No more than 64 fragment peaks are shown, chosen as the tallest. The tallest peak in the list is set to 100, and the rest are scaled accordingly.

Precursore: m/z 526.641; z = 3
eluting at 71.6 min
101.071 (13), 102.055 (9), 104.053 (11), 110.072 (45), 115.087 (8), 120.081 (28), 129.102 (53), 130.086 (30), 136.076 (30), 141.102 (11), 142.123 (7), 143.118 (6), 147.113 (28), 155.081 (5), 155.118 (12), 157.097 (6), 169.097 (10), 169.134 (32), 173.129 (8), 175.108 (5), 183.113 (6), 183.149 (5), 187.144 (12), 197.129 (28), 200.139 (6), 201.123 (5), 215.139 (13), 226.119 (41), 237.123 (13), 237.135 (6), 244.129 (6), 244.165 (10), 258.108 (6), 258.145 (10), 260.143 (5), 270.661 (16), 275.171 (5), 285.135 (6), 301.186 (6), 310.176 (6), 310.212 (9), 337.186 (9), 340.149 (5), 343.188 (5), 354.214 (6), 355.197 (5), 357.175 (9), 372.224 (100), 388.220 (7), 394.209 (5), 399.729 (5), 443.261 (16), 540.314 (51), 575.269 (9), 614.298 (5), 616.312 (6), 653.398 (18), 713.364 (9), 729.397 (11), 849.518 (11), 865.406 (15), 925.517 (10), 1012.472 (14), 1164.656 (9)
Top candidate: MKQEVLPVLPAPQK
Conf.: 0.99
Chemical formula: C72H124N18O19S; Theoretical neutral mass: 1576.9011 Da; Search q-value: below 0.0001; Protein: Endoplasmic reticulum mannosyl-oligosaccharide 1,2-alpha-mannosidase (Man1b1, A2AJ15); Position in protein: 87-100; Protein's organism: Mus musculus; Order not shown by the fragments: M1-K2, Q3-V5, P7-V8
Peak identities: 372.224 y3; 129.102 y1-H2O; 540.314 y5; 130.086 y1-NH3; 147.113 y1; 653.398 y6; 443.261 y4; 270.661 y5++; 101.071 imm(Q); 849.518 y8; 729.397 b6; 104.053 imm(M); 925.517 b8; 258.145 y2-NH3; 310.212 internal VLP; 357.175 internal QEV; 102.055 imm(E); 354.214 y3-H2O; 616.312 b5; 394.209 internal PAPQ; 275.171 y2; 355.197 y3-NH3; 260.143 b2

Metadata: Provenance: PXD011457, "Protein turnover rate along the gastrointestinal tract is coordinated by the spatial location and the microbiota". Sample organism: Mus musculus. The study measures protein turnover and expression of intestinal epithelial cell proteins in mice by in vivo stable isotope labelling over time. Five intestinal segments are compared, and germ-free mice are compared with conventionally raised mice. Conditions of this sample: fraction: SAX fraction pH 11. Peptides were produced with trypsin as the protease. Fragmentation method: HCD.